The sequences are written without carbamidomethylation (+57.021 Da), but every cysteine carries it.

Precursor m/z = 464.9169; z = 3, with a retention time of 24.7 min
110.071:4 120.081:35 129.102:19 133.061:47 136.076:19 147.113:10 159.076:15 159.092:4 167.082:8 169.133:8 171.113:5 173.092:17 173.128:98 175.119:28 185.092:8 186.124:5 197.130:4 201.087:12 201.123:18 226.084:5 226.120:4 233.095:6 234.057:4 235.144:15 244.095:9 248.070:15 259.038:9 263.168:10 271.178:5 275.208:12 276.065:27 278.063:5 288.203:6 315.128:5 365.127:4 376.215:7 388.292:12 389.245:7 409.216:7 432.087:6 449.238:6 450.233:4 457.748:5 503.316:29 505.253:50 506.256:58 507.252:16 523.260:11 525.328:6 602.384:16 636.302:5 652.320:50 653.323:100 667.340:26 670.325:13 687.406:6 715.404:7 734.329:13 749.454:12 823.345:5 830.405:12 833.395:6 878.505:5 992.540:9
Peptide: TVAENEFVN[Deamidated]LKK
Chance of being right: 99%
Mods: deamidation on N9
Chemical formula: C62H101N15O21
Theoretical neutral mass: 1391.7296 Da
Precursor error: -0.6 ppm
Explained intensity: 28%
Stretches of unproven order: T1-V2, A3-E4
Ion assignments: 147.113 (y1), 275.208 (y2), 388.292 (y3), 503.316 (y4), 602.384 (y5), 749.454 (y6), 878.505 (y7), 992.540 (y8), 201.123 (b2), 129.102 (y1-18), 173.128 (a2), 315.128 (int(AEN)), 120.081 (Imm-F)

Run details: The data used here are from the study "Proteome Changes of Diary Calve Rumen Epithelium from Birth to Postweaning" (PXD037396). The sample was taken from Bos taurus. Experimental condition: strain: Holstein; material: rumen epithelium. Enzyme used for proteolysis: trypsin. Instrument used: Q Exactive HF. Fragmentation used: HCD.